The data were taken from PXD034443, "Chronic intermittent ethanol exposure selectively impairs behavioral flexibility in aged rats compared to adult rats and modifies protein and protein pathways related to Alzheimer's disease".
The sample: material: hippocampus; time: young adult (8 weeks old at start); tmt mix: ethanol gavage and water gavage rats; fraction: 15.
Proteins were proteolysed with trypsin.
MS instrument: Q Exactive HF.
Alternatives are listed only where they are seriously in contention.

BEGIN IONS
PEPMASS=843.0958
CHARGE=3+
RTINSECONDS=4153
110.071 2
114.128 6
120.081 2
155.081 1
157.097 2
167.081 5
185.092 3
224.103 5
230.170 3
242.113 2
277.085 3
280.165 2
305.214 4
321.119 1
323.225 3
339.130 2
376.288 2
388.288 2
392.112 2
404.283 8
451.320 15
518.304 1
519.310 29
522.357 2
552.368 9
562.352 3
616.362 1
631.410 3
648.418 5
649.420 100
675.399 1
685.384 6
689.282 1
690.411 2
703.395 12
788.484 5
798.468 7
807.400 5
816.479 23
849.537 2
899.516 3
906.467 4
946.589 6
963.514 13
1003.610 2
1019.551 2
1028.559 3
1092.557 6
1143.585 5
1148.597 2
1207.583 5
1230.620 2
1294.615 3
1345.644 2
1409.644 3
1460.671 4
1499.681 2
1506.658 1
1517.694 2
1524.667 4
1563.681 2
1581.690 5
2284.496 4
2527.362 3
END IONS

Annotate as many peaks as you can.
451.320 → y(1)
552.368 → y(2)
649.420 → y(3)
849.537 → y(5)
946.589 → y(6)
1003.610 → y(7)
404.283 → b(1)
519.310 → b(2)
616.362 → b(3)
703.395 → b(4)
816.479 → b(5)
963.514 → b(6)
1092.557 → b(7)
1207.583 → b(8)
1294.615 → b(9)
1409.644 → b(10)
1524.667 → b(11)
1581.690 → b(12)
631.410 → y(3)-H2O
685.384 → b(4)-H2O
798.468 → b(5)-H2O
899.516 → b(6)-CH4SO
1028.559 → b(7)-CH4SO
1143.585 → b(8)-CH4SO
1230.620 → b(9)-CH4SO
1345.644 → b(10)-CH4SO
1460.671 → b(11)-CH4SO
1506.658 → b(11)-H2O
1517.694 → b(12)-CH4SO
1563.681 → b(12)-H2O
376.288 → a(1)
675.399 → a(4)
788.484 → a(5)
155.081 → int(GP)
157.097 → int(PS-CO)
167.081 → int(PS-H2O)
185.092 → int(PS)
224.103 → int(GPS-H2O)
242.113 → int(GPS)
277.085 → int(M(+15.99)E)
392.112 → int(M(+15.99)ED)
689.282 → int(PSLM(+15.99)ED)
305.214 → cleaved tag

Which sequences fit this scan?
(+304.21)-VDPSLM(+15.99)EDSDDGPSLPTK(+304.21)
Posterior probability: 99%
Lower-ranked matches: none in contention